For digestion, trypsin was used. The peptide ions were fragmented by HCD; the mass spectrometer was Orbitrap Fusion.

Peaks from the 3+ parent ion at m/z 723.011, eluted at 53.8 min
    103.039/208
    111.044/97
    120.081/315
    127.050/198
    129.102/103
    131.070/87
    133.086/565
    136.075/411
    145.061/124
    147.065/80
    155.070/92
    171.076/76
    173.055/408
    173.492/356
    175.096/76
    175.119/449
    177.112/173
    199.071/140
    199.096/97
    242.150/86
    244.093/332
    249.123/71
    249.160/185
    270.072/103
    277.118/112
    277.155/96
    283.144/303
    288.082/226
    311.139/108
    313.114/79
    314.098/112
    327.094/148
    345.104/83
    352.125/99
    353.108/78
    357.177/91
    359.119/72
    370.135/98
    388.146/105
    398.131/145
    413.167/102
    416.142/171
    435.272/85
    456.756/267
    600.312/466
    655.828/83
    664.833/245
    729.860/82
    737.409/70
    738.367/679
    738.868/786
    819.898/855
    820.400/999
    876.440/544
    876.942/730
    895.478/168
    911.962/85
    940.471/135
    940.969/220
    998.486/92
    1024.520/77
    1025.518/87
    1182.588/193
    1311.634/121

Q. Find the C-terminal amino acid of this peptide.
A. Residue: arginine (R).

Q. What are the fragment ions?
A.
* 120.081 = Imm-F
* 136.075 = Imm-Y
* 145.061 = a2+
* 173.055 = b2+
* 175.119 = y1+
* 242.150 = internal GAL
* 244.093 = internal DGA
* 249.123 = internal FE-CO
* 249.160 = internal LY-CO
* 270.072 = b3-H2O+
* 277.118 = internal FE
* 277.155 = internal LY
* 283.144 = internal YF-CO
* 288.082 = b3+
* 311.139 = internal YF
* 327.094 = b4-H2O+
* 345.104 = b4+
* 357.177 = internal DGAL
* 359.119 = internal DDGA
* 388.146 = a5+
* 398.131 = b5-H2O+
* 416.142 = b5+
* 435.272 = y3+
* 456.756 = y7++
* 600.312 = y10++
* 655.828 = y11-H2O++
* 664.833 = y11++
* 729.860 = y12-NH3++
* 737.409 = y5-NH3+
* 738.367 = y12++
* 738.868 = y12++ M+1
* 819.898 = y13++
* 820.400 = y13++ M+1
* 876.440 = y14++
* 876.942 = y14++ M+1
* 895.478 = y7-NH3+
* 911.962 = y15++
* 940.471 = y16++
* 940.969 = y16++ M+1
* 1024.520 = y8-NH3+
* 1025.518 = y8-NH3+ M+1
* 1182.588 = y10-NH3+
* 1311.634 = y11-NH3+

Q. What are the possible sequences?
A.
- GDDGALYFEGTEGTYRFLR | 99%

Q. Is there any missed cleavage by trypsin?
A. No cut occurred after R16, so the count is 1.

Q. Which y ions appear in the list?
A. y1, y3, y7, y10, y11, y12, y13, y14, y15 and y16.

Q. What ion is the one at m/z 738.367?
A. m/z 738.367 is assigned as y12++, that is, the last 12 residues (FEGTEGTYRFLR), charge 2+.